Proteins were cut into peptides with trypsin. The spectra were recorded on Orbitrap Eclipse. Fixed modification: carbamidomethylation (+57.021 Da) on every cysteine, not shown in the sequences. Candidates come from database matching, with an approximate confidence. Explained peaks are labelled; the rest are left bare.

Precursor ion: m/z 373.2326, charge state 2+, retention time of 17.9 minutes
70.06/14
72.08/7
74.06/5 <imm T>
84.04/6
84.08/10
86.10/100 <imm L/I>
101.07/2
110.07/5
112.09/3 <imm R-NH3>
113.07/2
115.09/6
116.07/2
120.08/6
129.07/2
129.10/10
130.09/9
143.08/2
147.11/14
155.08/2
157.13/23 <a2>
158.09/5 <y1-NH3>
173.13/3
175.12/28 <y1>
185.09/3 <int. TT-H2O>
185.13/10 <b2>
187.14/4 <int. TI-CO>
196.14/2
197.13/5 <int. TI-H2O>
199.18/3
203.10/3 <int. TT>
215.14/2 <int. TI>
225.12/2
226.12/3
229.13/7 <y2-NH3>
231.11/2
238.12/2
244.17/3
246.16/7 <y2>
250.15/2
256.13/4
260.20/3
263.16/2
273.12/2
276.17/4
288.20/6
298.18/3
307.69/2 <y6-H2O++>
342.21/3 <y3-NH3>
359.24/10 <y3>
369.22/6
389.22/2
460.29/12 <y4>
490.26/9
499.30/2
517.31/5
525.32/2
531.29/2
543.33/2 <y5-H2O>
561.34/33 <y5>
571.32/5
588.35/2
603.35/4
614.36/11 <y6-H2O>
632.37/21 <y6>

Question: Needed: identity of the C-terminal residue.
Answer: R = arginine.

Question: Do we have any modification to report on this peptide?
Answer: No, there is none to report.

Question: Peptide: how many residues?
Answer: 7 residues in total.

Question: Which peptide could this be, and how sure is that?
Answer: LATTIAR
Posterior probability: 0.99

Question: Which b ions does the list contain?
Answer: b2.

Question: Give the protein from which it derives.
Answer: Histone lysine methyltransferase, SET, putative (TGME49_292170, S8F0I2), residues 921 to 927.

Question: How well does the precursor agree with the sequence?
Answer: The error is +1.7 ppm relative to the theoretical m/z of 373.2320.

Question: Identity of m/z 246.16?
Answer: m/z 246.16 is y2: the last 2 residues (AR), charge 1+.